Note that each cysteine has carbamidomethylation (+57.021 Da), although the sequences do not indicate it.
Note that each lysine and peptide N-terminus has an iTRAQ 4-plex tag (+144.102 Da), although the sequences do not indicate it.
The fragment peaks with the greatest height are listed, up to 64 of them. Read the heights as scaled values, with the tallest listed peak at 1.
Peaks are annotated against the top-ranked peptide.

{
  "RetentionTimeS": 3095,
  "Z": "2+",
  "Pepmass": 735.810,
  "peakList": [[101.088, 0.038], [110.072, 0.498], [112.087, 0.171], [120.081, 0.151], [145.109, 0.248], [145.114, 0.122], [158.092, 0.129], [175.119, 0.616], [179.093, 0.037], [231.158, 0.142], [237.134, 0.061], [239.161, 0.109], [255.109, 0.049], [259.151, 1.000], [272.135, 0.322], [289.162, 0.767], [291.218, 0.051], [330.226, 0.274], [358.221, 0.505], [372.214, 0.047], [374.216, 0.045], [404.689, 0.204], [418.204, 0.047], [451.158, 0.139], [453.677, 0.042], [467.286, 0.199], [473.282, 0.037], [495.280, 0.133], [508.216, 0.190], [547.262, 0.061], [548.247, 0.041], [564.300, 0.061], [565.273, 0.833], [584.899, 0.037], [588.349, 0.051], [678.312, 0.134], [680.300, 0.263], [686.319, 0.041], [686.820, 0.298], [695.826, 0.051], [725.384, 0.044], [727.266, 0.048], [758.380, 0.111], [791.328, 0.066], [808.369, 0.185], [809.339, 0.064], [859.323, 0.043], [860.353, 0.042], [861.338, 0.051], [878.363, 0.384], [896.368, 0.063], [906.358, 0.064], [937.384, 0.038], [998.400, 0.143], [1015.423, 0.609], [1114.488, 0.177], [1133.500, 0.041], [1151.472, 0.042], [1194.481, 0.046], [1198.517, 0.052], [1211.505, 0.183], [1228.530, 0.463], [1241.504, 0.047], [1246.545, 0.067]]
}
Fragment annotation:
* 175.12 = y1
* 289.16 = y2
* 418.20 = y3
* 565.27 = y4
* 680.30 = y5
* 809.34 = y6
* 259.15 = b1
* 358.22 = b2
* 495.28 = b3
* 791.33 = b5
* 453.68 = b6²⁺
* 158.09 = y1-NH3
* 272.14 = y2-NH3
* 547.26 = y4-H2O
* 548.25 = y4-NH3
* 878.36 = y7-H3PO4
* 1015.42 = y8-H3PO4
* 508.22 = y8-H3PO4²⁺
* 1114.49 = y9-H3PO4
* 564.30 = b4-H3PO4
* 808.37 = b6-H3PO4
* 404.69 = b6-H3PO4²⁺
* 1198.52 = b9-H3PO4
* 231.16 = a1
* 330.23 = a2
* 467.29 = a3
* 686.82 = prec-H3PO4²⁺
* 237.13 = int(VH)
* 110.07 = imm H
* 112.09 = imm R-NH3
* 120.08 = imm F
* 145.11 = intact tag
Candidates:
  NVHS(+79.97)EDFENR - 0.99
Chemical formula: C55[13C]3H88N18[15N]O24P
Calculated monoisotopic mass: 1469.6058 Da
Share of listed intensity explained: 78%
Bonds covered: 9 of 9
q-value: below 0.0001
From protein: Activity-dependent neuroprotector homeobox protein (Adnp, Q9Z103)
Residues: 95-104
Residues the ladder does not order: none

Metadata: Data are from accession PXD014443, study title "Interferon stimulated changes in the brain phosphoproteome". The sample analysed here came from Mus musculus. The study asks how type I interferon (IFN-α) changes protein phosphorylation in the brain. Primary mouse microglia and astrocytes were treated with IFN-α for 0, 5, 15 and 30 min, and cerebella of transgenic GIFN39 mice with brain-targeted IFN-α production were compared with wild-type mice. Conditions were multiplexed with isobaric labels, and peptides were split into phospho-enriched and non-phosphorylated populations with HILIC fractionation. Sample conditions: material: primary astrocytes; extract: singly phosphorylated peptides; fraction: 2. Proteins were subjected to digestion with trypsin. Mass spectrometer: Q Exactive.